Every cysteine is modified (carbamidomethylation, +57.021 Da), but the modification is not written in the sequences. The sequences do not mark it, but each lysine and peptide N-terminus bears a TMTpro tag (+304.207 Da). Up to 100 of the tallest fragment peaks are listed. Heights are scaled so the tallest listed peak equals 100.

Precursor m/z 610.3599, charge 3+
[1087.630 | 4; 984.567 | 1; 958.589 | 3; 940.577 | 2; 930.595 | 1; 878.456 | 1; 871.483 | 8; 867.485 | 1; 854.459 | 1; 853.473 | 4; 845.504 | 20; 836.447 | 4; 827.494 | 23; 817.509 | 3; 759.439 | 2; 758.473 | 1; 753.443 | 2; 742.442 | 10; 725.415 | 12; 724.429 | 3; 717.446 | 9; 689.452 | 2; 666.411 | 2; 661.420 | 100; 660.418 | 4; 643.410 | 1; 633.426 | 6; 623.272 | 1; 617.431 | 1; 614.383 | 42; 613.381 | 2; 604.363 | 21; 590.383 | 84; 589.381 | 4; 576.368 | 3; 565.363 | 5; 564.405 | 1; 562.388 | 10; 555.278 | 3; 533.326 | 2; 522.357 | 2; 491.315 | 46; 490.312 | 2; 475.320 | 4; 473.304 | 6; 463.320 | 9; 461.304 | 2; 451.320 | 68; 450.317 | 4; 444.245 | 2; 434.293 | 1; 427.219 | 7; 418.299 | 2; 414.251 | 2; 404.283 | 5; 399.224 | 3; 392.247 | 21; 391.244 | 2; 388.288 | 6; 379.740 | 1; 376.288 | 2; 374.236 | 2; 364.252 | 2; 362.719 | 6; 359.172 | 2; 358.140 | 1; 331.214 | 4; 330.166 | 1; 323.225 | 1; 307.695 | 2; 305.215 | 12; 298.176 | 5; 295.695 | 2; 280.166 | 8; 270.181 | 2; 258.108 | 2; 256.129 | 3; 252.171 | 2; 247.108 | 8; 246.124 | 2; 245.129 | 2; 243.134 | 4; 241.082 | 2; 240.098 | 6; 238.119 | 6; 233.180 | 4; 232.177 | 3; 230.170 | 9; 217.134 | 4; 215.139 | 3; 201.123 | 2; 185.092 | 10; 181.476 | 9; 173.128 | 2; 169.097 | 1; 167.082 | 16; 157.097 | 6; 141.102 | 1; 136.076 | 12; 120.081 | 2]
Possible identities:
  SVVAPSLEQYK [secure, 99%]
Modified residues: only the fixed ones | Formula: C71[13C]14H139N15[15N]4O24 | Theoretical neutral mass: 1828.0591 Da | Precursor mass error: -0.7 ppm | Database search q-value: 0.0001 | Protein: Pro-MCH (Pmch, P56942) | Location: 57-67 | Measured neutral mass: 1828.058 Da | Stretches of unproven order: none
Ion assignments: {"661.420": "b4", "590.383": "b3", "451.320": "y1", "491.315": "b2", "614.383": "y2", "827.494": "b6-H2O", "604.363": "parent-H2O³⁺", "392.247": "b1", "845.504": "b6", "167.082": "int(PS-H2O)", "305.215": "whole tag", "136.076": "Imm-Y", "725.415": "y3-NH3", "742.442": "y3", "185.092": "int(PS)", "562.388": "a3", "463.320": "a2", "280.166": "int(PSL-H2O)", "871.483": "y4", "427.219": "int(PSLE)", "633.426": "a4", "240.098": "int(EQ-H2O)", "238.119": "int(APS-H2O)", "157.097": "int(PS-CO)", "473.304": "b2-H2O", "298.176": "int(PSL)", "243.134": "int(LE)", "853.473": "y4-H2O", "1087.630": "b8", "215.139": "int(LE-CO)", "817.509": "a6", "724.429": "y3-H2O", "555.278": "int(PSLEQ)", "256.129": "int(APS)", "958.589": "b7", "201.123": "int(SL)", "173.128": "int(SL-CO)", "940.577": "b7-H2O", "307.695": "y2²⁺", "258.108": "int(EQ)", "270.181": "int(VVA)", "364.252": "a1", "930.595": "a7", "854.459": "y4-NH3", "141.102": "int(AP-CO)", "330.166": "int(SLE)", "984.567": "y5", "643.410": "b4-H2O", "758.473": "b5", "434.293": "y1-NH3", "169.097": "int(AP)"}

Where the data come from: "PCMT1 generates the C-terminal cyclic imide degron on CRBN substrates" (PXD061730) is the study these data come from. Organisms in this study: Homo sapiens and Mus musculus. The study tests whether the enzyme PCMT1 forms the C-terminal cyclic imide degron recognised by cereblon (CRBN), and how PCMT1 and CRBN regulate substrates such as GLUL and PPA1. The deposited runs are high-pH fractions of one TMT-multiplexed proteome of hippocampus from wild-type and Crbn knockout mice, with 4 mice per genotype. Conditions of this sample: run type: fraction series; material: hippocampus; tmt channels: wild type and Crbn knockout mice (4 each); fraction: 14. Protease: trypsin. Recorded with HCD fragmentation (instrument: Orbitrap Eclipse).